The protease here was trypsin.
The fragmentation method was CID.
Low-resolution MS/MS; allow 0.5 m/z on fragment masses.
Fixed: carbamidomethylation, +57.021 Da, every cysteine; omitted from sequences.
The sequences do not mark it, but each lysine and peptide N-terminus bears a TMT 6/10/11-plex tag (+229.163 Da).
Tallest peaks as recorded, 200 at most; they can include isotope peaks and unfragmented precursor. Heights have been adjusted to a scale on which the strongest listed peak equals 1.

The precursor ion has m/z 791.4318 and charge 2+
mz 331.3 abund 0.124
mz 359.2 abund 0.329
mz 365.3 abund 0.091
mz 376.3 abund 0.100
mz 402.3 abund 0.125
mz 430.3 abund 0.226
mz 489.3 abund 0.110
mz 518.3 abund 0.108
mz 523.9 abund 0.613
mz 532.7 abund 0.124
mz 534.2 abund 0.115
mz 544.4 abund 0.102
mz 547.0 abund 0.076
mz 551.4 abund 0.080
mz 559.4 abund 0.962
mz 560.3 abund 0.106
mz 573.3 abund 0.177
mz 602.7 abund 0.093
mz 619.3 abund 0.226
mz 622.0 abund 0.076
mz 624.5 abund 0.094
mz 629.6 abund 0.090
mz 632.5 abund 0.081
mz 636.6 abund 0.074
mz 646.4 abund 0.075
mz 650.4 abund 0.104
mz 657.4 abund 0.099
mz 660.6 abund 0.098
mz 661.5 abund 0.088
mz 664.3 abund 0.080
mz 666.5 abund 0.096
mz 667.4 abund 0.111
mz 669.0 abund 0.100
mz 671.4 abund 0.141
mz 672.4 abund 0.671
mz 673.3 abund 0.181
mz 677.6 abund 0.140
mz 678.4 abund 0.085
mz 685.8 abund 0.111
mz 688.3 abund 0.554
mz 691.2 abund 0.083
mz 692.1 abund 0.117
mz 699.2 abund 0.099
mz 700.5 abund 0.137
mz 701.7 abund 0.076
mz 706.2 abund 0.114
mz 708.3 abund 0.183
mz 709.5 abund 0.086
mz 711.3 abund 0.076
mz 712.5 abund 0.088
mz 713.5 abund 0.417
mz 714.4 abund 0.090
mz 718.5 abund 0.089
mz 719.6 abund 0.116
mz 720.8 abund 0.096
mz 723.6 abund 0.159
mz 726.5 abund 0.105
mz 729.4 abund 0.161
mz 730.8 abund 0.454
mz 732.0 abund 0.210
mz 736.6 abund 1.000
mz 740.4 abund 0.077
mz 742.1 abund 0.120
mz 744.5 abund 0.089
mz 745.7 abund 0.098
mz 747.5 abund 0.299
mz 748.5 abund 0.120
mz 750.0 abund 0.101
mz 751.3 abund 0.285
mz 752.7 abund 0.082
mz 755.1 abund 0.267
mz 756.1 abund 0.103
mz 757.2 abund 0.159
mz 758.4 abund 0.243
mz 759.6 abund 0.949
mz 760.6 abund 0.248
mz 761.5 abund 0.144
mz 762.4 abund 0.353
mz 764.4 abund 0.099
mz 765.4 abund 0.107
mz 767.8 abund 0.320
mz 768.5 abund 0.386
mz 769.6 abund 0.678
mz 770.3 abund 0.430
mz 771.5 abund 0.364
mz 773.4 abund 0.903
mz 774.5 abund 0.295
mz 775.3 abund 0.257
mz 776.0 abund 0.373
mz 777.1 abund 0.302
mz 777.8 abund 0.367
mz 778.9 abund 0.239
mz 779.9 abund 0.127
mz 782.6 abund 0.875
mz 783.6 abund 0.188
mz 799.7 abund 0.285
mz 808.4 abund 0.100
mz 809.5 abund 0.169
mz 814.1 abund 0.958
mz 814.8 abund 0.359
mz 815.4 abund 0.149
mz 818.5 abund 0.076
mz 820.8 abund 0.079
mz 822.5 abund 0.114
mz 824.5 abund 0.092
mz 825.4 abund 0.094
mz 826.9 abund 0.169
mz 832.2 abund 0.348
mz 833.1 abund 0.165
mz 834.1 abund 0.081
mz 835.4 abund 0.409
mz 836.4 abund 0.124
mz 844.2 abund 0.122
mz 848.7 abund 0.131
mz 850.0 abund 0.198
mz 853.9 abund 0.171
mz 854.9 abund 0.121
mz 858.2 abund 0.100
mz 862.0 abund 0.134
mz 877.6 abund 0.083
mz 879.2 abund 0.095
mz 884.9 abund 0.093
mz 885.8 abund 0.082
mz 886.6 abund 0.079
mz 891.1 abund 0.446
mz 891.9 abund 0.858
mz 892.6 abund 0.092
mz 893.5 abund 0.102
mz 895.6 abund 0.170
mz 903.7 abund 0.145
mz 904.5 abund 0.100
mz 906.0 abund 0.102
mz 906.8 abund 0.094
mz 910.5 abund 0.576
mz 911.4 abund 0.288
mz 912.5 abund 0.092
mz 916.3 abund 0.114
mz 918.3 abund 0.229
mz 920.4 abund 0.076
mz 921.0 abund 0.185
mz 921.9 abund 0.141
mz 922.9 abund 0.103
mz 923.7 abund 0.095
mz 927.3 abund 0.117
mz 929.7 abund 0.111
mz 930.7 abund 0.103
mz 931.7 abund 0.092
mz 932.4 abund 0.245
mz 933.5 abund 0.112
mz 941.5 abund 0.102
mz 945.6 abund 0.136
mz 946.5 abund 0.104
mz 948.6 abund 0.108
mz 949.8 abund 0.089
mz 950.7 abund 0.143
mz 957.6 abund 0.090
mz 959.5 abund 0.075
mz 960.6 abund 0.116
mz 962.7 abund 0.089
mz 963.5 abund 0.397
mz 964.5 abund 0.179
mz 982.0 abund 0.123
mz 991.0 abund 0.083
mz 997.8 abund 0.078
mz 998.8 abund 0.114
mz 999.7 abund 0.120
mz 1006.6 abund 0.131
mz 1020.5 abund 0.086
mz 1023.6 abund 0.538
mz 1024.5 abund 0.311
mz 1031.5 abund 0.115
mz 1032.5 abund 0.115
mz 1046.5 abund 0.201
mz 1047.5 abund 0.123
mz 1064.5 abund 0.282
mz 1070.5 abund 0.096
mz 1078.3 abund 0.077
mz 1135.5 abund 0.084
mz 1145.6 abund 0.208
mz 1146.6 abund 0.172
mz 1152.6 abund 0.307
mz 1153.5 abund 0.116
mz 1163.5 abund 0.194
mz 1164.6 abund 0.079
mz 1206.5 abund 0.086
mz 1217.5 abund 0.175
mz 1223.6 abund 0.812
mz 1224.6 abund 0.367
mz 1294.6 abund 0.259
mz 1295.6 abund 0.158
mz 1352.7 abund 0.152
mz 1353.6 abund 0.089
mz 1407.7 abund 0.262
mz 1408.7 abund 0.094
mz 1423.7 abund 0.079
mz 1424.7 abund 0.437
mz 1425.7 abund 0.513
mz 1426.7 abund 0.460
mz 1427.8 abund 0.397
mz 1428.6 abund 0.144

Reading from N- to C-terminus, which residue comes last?
Arginine, symbol R.

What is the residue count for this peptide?
Number of residues: 11.

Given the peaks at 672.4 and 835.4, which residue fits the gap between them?
A difference of 163.0 is observed; it matches tyrosine (Y), residue mass 163.1.

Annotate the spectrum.
y4+ 518.3; y5+ 619.3; y6+ 747.5; y7+ 910.5; y8+ 1023.6; y9+ 1152.6; y10+ 1223.6; b1+ 359.2; b2+ 430.3; b3+ 559.4; b4+ 672.4; b5+ 835.4; b6+ 963.5; b7+ 1064.5; b8+ 1163.5; b9+ 1294.6; b10+ 1407.7; b7-H2O+ 1046.5; a1+ 331.3; a2+ 402.3; prec-H2O++ 782.6; b3+ iso1 560.3; b4+ iso1 673.3; y6+ iso1 748.5; b5+ iso1 836.4; y7+ iso1 911.4; b6+ iso1 964.5; y8+ iso1 1024.5; y9+ iso1 1153.5; b8+ iso1 1164.6; y10+ iso1 1224.6; b9+ iso1 1295.6; b10+ iso1 1408.7

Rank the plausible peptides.
EAEIYQTVMLR 0.99

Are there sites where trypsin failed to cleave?
No, none.

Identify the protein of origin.
TGF-beta receptor type-1 (TGFBR1, P36897), residues 245 to 255; it is shared, with other genes numbering 2.